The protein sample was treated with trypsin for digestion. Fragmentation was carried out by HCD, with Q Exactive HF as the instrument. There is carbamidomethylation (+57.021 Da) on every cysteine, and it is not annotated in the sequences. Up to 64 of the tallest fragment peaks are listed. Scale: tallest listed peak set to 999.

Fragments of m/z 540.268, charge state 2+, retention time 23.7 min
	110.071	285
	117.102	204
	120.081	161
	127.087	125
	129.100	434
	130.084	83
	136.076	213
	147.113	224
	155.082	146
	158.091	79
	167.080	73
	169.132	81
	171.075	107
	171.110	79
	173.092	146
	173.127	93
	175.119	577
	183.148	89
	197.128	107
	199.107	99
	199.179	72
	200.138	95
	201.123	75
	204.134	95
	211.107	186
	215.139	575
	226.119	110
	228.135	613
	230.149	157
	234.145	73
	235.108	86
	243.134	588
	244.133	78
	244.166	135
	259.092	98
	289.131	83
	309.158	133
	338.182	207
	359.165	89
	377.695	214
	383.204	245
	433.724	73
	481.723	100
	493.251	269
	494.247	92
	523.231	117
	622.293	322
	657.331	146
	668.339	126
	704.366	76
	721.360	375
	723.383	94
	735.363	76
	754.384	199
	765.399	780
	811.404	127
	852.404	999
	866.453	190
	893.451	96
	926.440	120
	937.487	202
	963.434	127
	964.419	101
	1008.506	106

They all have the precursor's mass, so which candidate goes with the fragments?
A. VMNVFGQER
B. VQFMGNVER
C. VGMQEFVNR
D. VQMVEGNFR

D (VQMVEGNFR). Matched b and y fragment ions: 1 for A, 3 for B, 1 for C and 6 for D.

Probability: 99%
Fragment matches: 175.119 -> y1, 493.251 -> y4, 622.293 -> y5, 721.360 -> y6, 852.404 -> y7, 228.135 -> b2, 158.091 -> y1-NH3, 963.434 -> y8-NH3, 211.107 -> b2-NH3, 200.138 -> a2, 120.081 -> Imm-F